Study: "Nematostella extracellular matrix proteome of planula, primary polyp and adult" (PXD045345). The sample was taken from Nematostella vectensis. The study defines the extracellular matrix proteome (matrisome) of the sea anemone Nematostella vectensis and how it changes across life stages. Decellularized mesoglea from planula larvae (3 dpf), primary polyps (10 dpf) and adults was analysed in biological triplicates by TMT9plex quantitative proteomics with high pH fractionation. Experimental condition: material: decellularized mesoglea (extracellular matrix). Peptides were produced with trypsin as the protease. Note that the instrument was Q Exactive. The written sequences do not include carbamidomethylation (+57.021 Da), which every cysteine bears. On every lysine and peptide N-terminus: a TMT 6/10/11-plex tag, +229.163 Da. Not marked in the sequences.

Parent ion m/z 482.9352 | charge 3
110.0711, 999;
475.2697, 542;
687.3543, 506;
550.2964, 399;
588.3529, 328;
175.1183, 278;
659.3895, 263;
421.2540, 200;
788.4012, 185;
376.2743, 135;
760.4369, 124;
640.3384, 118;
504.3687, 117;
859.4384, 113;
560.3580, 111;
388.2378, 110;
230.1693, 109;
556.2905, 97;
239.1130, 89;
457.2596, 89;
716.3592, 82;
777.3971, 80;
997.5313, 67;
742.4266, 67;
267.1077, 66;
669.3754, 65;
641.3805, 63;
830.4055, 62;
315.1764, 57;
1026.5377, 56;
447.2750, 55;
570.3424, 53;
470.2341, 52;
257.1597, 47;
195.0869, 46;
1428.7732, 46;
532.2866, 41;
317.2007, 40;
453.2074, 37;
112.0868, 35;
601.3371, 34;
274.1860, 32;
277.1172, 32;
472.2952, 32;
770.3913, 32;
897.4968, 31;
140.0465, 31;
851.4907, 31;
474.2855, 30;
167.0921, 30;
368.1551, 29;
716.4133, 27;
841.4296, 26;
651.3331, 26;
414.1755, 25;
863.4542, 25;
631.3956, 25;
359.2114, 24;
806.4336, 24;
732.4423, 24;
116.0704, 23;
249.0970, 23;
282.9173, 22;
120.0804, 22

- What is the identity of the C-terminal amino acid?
  It is arginine (R).

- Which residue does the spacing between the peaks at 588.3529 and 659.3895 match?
  The observed gap, 71.0366, agrees with the residue mass of alanine (A), 71.0371.

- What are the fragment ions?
  110.07 -> Imm-H, 112.09 -> Imm-R-NH3, 120.08 -> Imm-F, 175.12 -> y1, 230.17 -> tag ion, 239.11 -> int. TH, 249.10 -> int. HE-H2O, 257.16 -> y2-NH3, 267.11 -> int. HE, 274.19 -> y2, 277.12 -> int. EF, 317.20 -> b1, 368.16 -> int. THE, 388.24 -> b2, 414.18 -> int. HEF, 421.25 -> y3, 447.28 -> a3, 457.26 -> b3-H2O, 475.27 -> b3, 532.29 -> y4-H2O, 550.30 -> y4, 560.36 -> a4, 570.34 -> b4-H2O, 588.35 -> b4, 631.40 -> a5, 641.38 -> b5-H2O, 659.39 -> b5, 687.35 -> y5, 732.44 -> a6, 742.43 -> b6-H2O, 760.44 -> b6, 770.39 -> y6-H2O, 788.40 -> y6, 841.43 -> y7-H2O, 859.44 -> y7, 897.50 -> b7, 1026.54 -> b8

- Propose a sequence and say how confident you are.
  {"SASIATHEFVR": 0.99}

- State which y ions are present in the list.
  y1, y2, y3, y4, y5, y6 and y7.

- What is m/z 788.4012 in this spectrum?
  m/z 788.4012 represents y6, namely the last 6 residues (THEFVR), charge 1+.

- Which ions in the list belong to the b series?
  b1, b2, b3, b4, b5, b6, b7 and b8.